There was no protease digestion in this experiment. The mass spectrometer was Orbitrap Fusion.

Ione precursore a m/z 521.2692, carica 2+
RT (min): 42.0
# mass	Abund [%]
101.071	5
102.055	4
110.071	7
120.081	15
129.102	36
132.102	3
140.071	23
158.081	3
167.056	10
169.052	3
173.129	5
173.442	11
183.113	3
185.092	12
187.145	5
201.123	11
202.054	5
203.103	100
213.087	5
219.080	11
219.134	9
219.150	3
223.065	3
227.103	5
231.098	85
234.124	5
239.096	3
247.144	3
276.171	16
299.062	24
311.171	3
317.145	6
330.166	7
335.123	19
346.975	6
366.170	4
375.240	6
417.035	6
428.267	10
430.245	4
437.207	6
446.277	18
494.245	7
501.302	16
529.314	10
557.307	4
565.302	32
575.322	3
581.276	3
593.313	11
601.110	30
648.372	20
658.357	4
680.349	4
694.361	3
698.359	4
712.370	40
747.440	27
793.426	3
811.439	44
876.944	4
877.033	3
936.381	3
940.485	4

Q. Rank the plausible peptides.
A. TEVFKAM[Oxidation]SI
Confidence in the match: 99%

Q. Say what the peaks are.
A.
102.055: imm E
120.081: imm F
132.102: y1
201.123: y2-H2O
203.103: a2
213.087: b2-H2O
219.080: int AM[Oxidation]
219.134: y2
219.150: int VF-CO
231.098: b2
247.144: int VF
276.171: int FK
330.166: b3
366.170: y3
375.240: int VFK
437.207: y4
446.277: int VFKA
494.245: int FKAM[Oxidation]
501.302: y5-CH4SO
565.302: y5
648.372: y6-CH4SO
658.357: b6-H2O
694.361: y6-H2O
712.370: y6
747.440: y7-CH4SO
793.426: y7-H2O
811.439: y7
940.485: y8

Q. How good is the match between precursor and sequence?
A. Since the calculated m/z is 521.2679, the error works out to +2.5 ppm.